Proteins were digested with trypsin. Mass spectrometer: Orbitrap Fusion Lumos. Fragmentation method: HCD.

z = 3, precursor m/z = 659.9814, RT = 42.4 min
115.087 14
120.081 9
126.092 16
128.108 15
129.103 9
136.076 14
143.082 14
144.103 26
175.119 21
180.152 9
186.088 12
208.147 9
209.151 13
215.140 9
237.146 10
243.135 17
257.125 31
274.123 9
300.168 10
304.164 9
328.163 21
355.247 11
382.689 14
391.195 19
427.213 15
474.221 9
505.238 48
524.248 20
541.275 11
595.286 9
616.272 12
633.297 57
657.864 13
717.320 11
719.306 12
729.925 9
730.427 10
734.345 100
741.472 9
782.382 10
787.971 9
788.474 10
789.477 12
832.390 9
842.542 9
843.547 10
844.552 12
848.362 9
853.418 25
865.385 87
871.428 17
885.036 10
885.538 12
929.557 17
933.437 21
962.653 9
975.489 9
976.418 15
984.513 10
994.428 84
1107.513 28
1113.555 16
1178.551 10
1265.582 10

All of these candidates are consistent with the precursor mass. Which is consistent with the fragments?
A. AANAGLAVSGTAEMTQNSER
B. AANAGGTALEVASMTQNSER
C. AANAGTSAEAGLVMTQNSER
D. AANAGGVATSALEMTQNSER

The peptide is AANAGGVATSALEMTQNSER (D). The counts of b and y ions that match are 13 for A, 11 for B, 11 for C and 18 for D.

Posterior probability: 99%
Explained peaks:
mz,ion
115.087,a2
143.082,b2
175.119,y1
186.088,internal AN
215.140,internal LE-CO
243.135,internal LE
257.125,b3
300.168,a4
304.164,y2
328.163,b4
391.195,y3
505.238,y4
524.248,b7-NH3
541.275,b7
595.286,b8-NH3
616.272,y5-NH3
633.297,y5
717.320,y6-NH3
734.345,y6
782.382,b10-H2O
848.362,y7-NH3
853.418,b11-H2O
865.385,y7
871.428,b11
976.418,y8-H2O
984.513,b12
994.428,y8
1107.513,y9
1113.555,b13
1178.551,y10
1265.582,y11